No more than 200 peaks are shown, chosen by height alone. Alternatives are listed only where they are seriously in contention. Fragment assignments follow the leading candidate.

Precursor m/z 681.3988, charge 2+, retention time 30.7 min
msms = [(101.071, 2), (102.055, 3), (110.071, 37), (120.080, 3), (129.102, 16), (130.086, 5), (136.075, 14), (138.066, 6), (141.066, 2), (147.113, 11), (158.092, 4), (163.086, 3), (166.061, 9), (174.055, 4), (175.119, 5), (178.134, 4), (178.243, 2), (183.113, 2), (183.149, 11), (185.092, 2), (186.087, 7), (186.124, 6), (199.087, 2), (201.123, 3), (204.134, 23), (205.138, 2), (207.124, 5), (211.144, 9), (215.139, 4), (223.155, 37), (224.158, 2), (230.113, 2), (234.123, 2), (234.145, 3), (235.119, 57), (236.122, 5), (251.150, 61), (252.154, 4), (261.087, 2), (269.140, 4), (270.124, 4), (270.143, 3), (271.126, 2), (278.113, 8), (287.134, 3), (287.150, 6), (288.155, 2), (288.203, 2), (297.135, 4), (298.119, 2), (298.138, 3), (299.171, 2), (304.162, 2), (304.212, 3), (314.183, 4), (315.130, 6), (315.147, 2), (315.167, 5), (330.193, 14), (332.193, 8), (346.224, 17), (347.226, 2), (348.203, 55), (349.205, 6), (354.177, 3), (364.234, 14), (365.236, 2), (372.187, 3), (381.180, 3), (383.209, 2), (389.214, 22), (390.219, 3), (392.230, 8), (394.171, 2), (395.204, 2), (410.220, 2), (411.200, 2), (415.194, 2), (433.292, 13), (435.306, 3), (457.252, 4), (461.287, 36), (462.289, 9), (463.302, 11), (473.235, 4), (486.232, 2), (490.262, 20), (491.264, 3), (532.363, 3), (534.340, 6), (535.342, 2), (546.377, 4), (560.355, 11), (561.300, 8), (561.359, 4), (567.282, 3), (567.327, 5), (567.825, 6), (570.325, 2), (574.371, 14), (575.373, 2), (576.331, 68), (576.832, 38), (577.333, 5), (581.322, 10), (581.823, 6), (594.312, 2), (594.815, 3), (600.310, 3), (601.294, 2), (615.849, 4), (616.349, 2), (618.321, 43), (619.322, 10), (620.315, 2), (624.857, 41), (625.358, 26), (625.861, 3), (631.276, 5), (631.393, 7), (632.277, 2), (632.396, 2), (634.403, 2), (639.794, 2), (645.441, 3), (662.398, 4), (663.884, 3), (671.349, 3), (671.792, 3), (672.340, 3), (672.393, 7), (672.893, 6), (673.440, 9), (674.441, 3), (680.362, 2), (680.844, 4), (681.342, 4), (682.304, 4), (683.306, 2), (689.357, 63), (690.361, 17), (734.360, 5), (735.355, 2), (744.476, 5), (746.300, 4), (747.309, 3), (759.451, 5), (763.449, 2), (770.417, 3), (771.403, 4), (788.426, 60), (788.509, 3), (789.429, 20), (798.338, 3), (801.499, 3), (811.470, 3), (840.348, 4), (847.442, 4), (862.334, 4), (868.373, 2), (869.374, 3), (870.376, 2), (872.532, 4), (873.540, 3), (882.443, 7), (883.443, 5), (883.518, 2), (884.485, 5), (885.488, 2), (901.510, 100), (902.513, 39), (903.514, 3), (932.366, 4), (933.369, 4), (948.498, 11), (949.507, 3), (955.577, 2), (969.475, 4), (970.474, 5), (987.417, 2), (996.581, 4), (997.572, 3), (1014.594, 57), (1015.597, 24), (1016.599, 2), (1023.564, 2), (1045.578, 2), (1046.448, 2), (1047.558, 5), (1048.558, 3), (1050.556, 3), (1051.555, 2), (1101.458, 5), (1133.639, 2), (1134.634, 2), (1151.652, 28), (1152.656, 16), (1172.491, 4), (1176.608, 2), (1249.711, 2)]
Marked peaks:
- immonium Q, 101.071
- immonium H, 110.071
- y1-H2O, 129.102
- y1-NH3, 130.086
- y1, 147.113
- internal-GQ-CO, 158.092
- a2, 183.149
- internal-GQ, 186.087
- y2-H2O, 186.124
- y2, 204.134
- y2 13C, 205.138
- internal-PH-CO, 207.124
- b2, 211.144
- internal-HL-CO, 223.155
- internal-HL-CO 13C, 224.158
- internal-GAT, 230.113
- internal-PH, 235.119
- internal-PH 13C, 236.122
- internal-HL, 251.150
- internal-HL 13C, 252.154
- internal-TGQ, 287.134
- internal-VAGA, 299.171
- y3-H2O, 314.183
- y3-NH3, 315.167
- b3-H2O, 330.193
- y3, 332.193
- b3, 348.203
- b3 13C, 349.205
- internal-HLL, 364.234
- internal-HLL 13C, 365.236
- y4-NH3, 372.187
- y4, 389.214
- y4 13C, 390.219
- a4, 433.292
- b4, 461.287
- b4 13C, 462.289
- internal-HLLV, 463.302
- y5-NH3, 473.235
- y5, 490.262
- y5 13C, 491.264
- a5, 546.377
- internal-PHLLV, 560.355
- y6, 561.300
- internal-PHLLV 13C, 561.359
- y12-H2O++, 567.327
- y12-H2O++ 13C, 567.825
- b5, 574.371
- b5 13C, 575.373
- y12++, 576.331
- y12++ 13C, 576.832
- y12++ 13C2, 577.333
- y7-H2O, 600.310
- y7-NH3, 601.294
- y13-H2O++, 615.849
- y13-H2O++ 13C, 616.349
- y7, 618.321
- y7 13C, 619.322
- y13++, 624.857
- y13++ 13C, 625.358
- y13++ 13C2, 625.861
- internal-PHLLVA, 631.393
- internal-PHLLVA 13C, 632.396
- a6, 645.441
- y8-H2O, 671.349
- prec-H2O++, 672.393
- prec-H2O++ 13C, 672.893
- b6, 673.440
- b6 13C, 674.441
- y8, 689.357
- y8 13C, 690.361
- b7, 744.476
- y9-H2O, 770.417
- y9-NH3, 771.403
- y9, 788.426
- y9 13C, 789.429
- b8, 801.499
- b9, 872.532
- b9 13C, 873.540
- y10-NH3, 884.485
- y10-NH3 13C, 885.488
- y10, 901.510
- y10 13C, 902.513
- y10 13C2, 903.514
- b10-H2O, 955.577
- y11-H2O, 996.581
- y11, 1014.594
- y11 13C, 1015.597
- y11 13C2, 1016.599
- y12-H2O, 1133.639
- y12-NH3, 1134.634
- y12, 1151.652
- y12 13C, 1152.656
Candidate sequences: {"IPHLLVAGATGQGK": 0.99}
Monoisotopic mass: 1360.7827 Da
Mass error: +0.3 ppm
Matched intensity: 78%
Cleavages seen: 13 of 13
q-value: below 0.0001
Measured neutral mass: 1360.783 Da
Probably co-isolated: QWIADDSYM(ox)SK (2+), giving y2 234.145, b2 315.147, y3 381.180, y5 631.276, y6 746.300, y8 932.366

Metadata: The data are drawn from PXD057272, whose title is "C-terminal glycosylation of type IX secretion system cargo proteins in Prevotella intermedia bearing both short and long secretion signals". Source organism: Prevotella intermedia ATCC 25611 = DSM 20706. The sample: strain: ATCC 25611; medium: brain-heart infusion and tryptic soy broth with hemin, vitamin K and cysteine; time: 24 h growth. Enzyme used for proteolysis: trypsin. Data were collected on Orbitrap Fusion Lumos.